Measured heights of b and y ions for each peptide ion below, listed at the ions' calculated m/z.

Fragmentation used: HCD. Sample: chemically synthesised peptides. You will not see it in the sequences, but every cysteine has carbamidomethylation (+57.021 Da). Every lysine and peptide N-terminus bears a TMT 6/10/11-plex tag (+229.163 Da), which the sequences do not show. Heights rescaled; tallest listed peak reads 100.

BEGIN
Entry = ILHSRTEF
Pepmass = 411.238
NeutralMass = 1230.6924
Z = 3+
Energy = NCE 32
m/e|Abundance [%]|Ion
166.086|21|y1
297.202|11|b3 2+
340.718|3|b4 2+
343.254|81|b1
388.688|14|y6 2+
396.177|1|y3
418.769|6|b5 2+
445.230|2|y7 2+
456.338|100|b2
469.293|3|b6 2+
533.814|23|b7 2+
552.278|7|y4
593.397|3|b3
639.310|74|y5
776.369|12|y6
889.453|2|y7
END

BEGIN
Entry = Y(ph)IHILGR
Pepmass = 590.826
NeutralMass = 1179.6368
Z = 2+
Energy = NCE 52
m/e|Abundance [%]|Ion
175.119|43|y1
232.140|20|y2
345.224|10|y3
458.309|10|y4
473.200|100|b1
586.284|29|b2
595.367|4|y5
723.343|14|b3
END

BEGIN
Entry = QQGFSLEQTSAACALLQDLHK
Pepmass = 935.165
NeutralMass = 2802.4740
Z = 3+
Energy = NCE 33
m/e|Abundance [%]|Ion
257.171|20|y2 2+
313.713|20|y3 2+
358.229|20|b1
376.276|100|y1
435.256|20|y5 2+
486.287|20|b2
491.798|30|y6 2+
513.335|100|y2
543.309|10|b3
548.340|30|y7 2+
583.858|20|y8 2+
626.419|60|y3
663.874|20|y9 2+
690.377|30|b4
699.392|10|y10 2+
741.446|70|y4
777.409|30|b5
778.427|10|y12 2+
869.504|80|y5
890.493|60|b6
982.588|90|y6
1019.536|60|b7
1095.672|40|y7
1147.594|30|b8
1166.709|30|y8
1248.642|20|b9
1326.740|20|y9
1335.674|10|b10
1397.777|10|y10
1406.711|10|b11
1477.748|20|b12
END

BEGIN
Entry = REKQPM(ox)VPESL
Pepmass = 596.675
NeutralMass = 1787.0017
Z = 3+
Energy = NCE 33
m/e|Abundance [%]|Ion
132.102|50|y1
219.134|100|y2
348.177|5|y3
436.790|9|b3 2+
445.229|100|y4
500.819|36|b4 2+
544.298|23|y5
549.345|5|b5 2+
622.863|50|b6 2+
672.397|50|b7 2+
785.445|36|b9 2+
828.961|9|b10 2+
END

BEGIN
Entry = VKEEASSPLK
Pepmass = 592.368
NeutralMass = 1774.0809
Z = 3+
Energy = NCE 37
m/e|Abundance [%]|Ion
293.710|20|y3 2+
329.239|9|b1
337.226|3|y4 2+
343.752|10|b2 2+
376.276|100|y1
408.273|29|b3 2+
472.794|77|b4 2+
489.360|23|y2
508.313|37|b5 2+
551.829|49|b6 2+
586.413|64|y3
595.345|66|b7 2+
673.445|25|y4
700.414|15|b9 2+
723.932|24|y9 2+
760.477|24|y5
831.514|24|y6
944.582|8|b4
960.556|10|y7
1015.619|5|b5
1089.599|5|y8
1102.651|8|b6
1189.683|9|b7
END

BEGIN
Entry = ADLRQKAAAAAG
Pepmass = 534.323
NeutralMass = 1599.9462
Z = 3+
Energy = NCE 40
m/e|Abundance [%]|Ion
147.076|11|y2
218.114|2|y3
301.207|11|b1
343.213|4|b4 2+
416.234|100|b2
529.318|9|b3
585.872|1|b6 2+
593.367|66|y10 2+
621.390|1|b7 2+
650.880|6|y11 2+
656.909|4|b8 2+
685.419|5|b4
692.427|6|b9 2+
727.946|2|b10 2+
788.483|1|y7
813.478|2|b5
916.541|1|y8
END